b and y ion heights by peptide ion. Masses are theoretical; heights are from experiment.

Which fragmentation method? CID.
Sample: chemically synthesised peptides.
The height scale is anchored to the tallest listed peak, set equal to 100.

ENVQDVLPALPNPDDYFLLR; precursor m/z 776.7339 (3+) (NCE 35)
244.093	1	b2+
288.203	1	y2+
343.161	1	b3+
356.213	1	y5++
401.287	1	y3+
413.727	1	y6++
471.220	3	b4+
471.240	3	y7++
519.766	3	y8++
548.355	2	y4+
586.247	1	b5+
625.314	67	y10++
681.856	8	y11++
685.315	8	b6+
711.419	3	y5+
717.375	3	y12++
765.901	100	y13++
798.399	25	b7+
822.443	34	y14++
826.446	2	y6+
871.977	2	y15++
895.452	1	b8+
929.491	2	y16++
941.473	2	y7+
966.489	10	b9+
993.520	2	y17++
1038.526	6	y8+
1043.054	3	y18++
1079.573	27	b10+
1100.076	1	y19++
1152.568	1	y9+
1176.626	1	b11+
1249.621	14	y10+
1290.669	1	b12+
1362.705	1	y11+
1433.742	1	y12+
1530.795	1	y13+

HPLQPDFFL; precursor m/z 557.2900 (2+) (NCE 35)
235.119	2	b2+
279.170	20	y2+
287.161	1	b5++
344.674	1	b6++
348.203	1	b3+
418.208	8	b7++
426.239	3	y3+
476.262	26	b4+
491.743	100	b8++
541.266	1	y4+
573.314	1	b5+
638.318	24	y5+
688.341	4	b6+
766.377	1	y6+
835.410	42	b7+
879.461	1	y7+
976.514	1	y8+
982.478	21	b8+

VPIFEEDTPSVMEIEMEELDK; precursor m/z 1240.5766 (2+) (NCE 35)
375.224	1	y3+
457.281	2	b4+
504.266	3	y4+
586.324	6	b5+
633.309	3	y5+
683.317	1	y11++
715.366	6	b6+
726.833	1	y12++
764.349	8	y6+
775.360	1	y13++
825.884	1	y14++
830.393	17	b7+
883.397	1	y15++
893.392	14	y7+
931.441	14	b8+
947.918	1	y16++
1006.476	10	y8+
1012.440	1	y17++
1028.494	1	b9+
1115.526	3	b10+
1135.519	10	y9+
1142.516	1	y19++
1214.594	9	b11+
1266.559	23	y10+
1345.634	4	b12+
1365.628	4	y11+
1452.660	5	y12+
1474.677	4	b13+
1549.712	100	y13+
1587.761	6	b14+
1650.760	26	y14+
1716.804	4	b15+
1765.787	16	y15+
1847.844	2	b16+
1894.830	11	y16+
1976.887	2	b17+

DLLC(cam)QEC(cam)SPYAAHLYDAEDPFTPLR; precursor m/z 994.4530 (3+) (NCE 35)
288.203	1	y2+
317.190	1	y5++
342.202	12	b3+
365.716	1	y6++
385.256	14	y3+
423.229	2	y7++
486.303	6	y4+
487.751	3	y8++
502.233	10	b4+
523.269	5	y9++
580.783	3	y10++
630.292	11	b5+
633.372	7	y5+
662.314	3	y11++
718.856	2	y12++
730.425	100	y6+
759.334	23	b6+
773.327	8	b13++
787.386	14	y13++
822.904	20	y14++
829.869	9	b14++
845.452	25	y7+
858.423	37	y15++
911.400	20	b15++
919.365	74	b7+
974.494	37	y8+
988.481	2	y17++
1004.432	4	b17++
1006.397	8	b8+
1031.997	44	y18++
1045.531	29	y9+
1068.954	13	b18++
1160.558	26	y10+
1174.994	4	b20++
1248.528	16	b21++
1266.513	8	b10+
1323.622	19	y11+
1337.550	10	b11+
1347.578	2	b23++
1377.120	10	y23++
1404.120	5	b24++
1408.587	4	b12+
1436.706	9	y12+
1573.765	6	y13+
1644.802	3	y14+
1658.730	1	b14+
1715.839	2	y15+
1821.793	1	b15+

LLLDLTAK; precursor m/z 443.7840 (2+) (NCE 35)
147.113	1	y1+
218.150	1	y2+
227.175	31	b2+
319.198	1	y3+
330.700	1	y6++
340.259	3	b3+
387.242	1	y7++
432.282	2	y4+
455.286	1	b4+
547.309	9	y5+
568.370	1	b5+
660.393	100	y6+
669.418	1	b6+
740.455	1	b7+
773.477	4	y7+

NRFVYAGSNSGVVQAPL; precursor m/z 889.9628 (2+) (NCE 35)
271.151	2	b2+
300.192	8	y3+
418.220	2	b3+
428.250	5	y4+
448.225	1	b8++
505.246	1	b9++
517.288	15	b4+
527.319	6	y5+
577.273	1	b11++
626.387	4	y6+
626.807	4	b12++
676.341	6	b13++
680.352	16	b5+
683.409	3	y7+
740.371	15	b14++
751.389	23	b6+
770.441	4	y8+
775.889	100	b15++
808.410	6	b7+
824.416	55	b16++
832.941	8	y16++
895.442	2	b8+
971.516	4	y10+
1009.485	7	b9+
1028.537	8	y11+
1096.517	6	b10+
1099.574	10	y12+
1153.538	2	b11+
1252.607	27	b12+
1262.638	11	y13+
1351.675	23	b13+
1361.706	1	y14+
1479.734	19	b14+
1508.774	1	y15+
1550.771	46	b15+

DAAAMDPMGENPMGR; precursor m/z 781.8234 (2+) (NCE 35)
232.140	2	y2+
258.108	9	b3+
329.146	19	b4+
363.181	1	y3+
446.194	1	y8++
460.186	50	b5+
460.234	50	y4+
494.721	2	y9++
552.234	3	y10++
574.277	31	y5+
575.213	40	b6+
617.754	5	y11++
653.273	31	y12++
672.266	2	b7+
688.791	28	y13++
703.319	6	y6+
724.310	4	y14++
760.341	25	y7+
803.306	14	b8+
860.328	6	b9+
891.381	3	y8+
988.434	100	y9+
989.370	77	b10+
1103.413	83	b11+
1103.461	83	y10+
1200.466	2	b12+
1234.501	25	y11+
1305.538	5	y12+
1331.506	7	b13+
1388.528	2	b14+

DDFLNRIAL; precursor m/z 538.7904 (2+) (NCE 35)
203.139	25	y2+
231.061	3	b2+
316.223	4	y3+
350.229	2	y6++
378.130	14	b3+
381.182	4	b6++
423.763	21	y7++
437.725	10	b7++
472.324	13	y4+
473.243	100	b8++
481.277	7	y8++
491.214	12	b4+
586.367	27	y5+
605.257	3	b5+
699.451	17	y6+
761.358	10	b6+
846.520	6	y7+
874.442	61	b7+
945.479	25	b8+
961.547	1	y8+

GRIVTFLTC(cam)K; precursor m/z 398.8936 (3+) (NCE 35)
147.113	2	y1+
154.075	1	y2++
164.111	1	b3++
204.599	2	y3++
213.645	8	b4++
214.130	6	b2+
261.141	59	y4++
264.169	31	b5++
307.143	4	y2+
327.214	9	b3+
334.675	69	y5++
337.703	50	b6++
385.199	57	y6++
394.245	1	b7++
408.191	100	y3+
426.282	13	b4+
444.769	4	b8++
521.275	72	y4+
527.330	41	b5+
569.326	1	y9++
668.344	16	y5+
674.398	34	b6+
769.391	2	y6+
787.482	2	b7+

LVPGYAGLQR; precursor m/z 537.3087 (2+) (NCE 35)
175.119	1	y1+
213.160	2	b2+
303.178	1	y2+
310.213	1	b3+
354.195	1	y6++
367.234	1	b4+
382.706	1	y7++
416.262	1	y3+
431.233	100	y8++
473.283	1	y4+
480.767	1	y9++
530.297	1	b5+
544.320	1	y5+
601.334	1	b6+
658.356	1	b7+
707.383	1	y6+
764.405	1	y7+
771.440	1	b8+
861.458	9	y8+
899.499	1	b9+
960.526	1	y9+

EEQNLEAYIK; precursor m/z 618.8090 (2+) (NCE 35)
259.092	4	b2+
260.197	32	y2+
312.174	1	y5++
387.151	3	b3+
423.260	56	y3+
425.737	1	y7++
489.766	30	y8++
494.297	100	y4+
501.194	3	b4+
554.288	3	y9++
623.340	36	y5+
736.424	43	y6+
743.321	6	b6+
814.358	5	b7+
850.467	49	y7+
977.421	6	b8+
978.525	22	y8+
1090.505	12	b9+

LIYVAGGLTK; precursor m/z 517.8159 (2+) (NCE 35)
147.113	1	y1+
227.175	29	b2+
238.147	1	y5++
248.160	3	y2+
273.666	1	y6++
361.245	1	y3+
390.239	11	b3+
404.732	9	y8++
418.266	3	y4+
461.274	5	y9++
475.287	22	y5+
489.307	12	b4+
546.325	20	y6+
560.344	13	b5+
617.366	2	b6+
645.393	17	y7+
674.387	1	b7+
787.471	5	b8+
808.456	100	y8+
888.519	4	b9+
921.540	1	y9+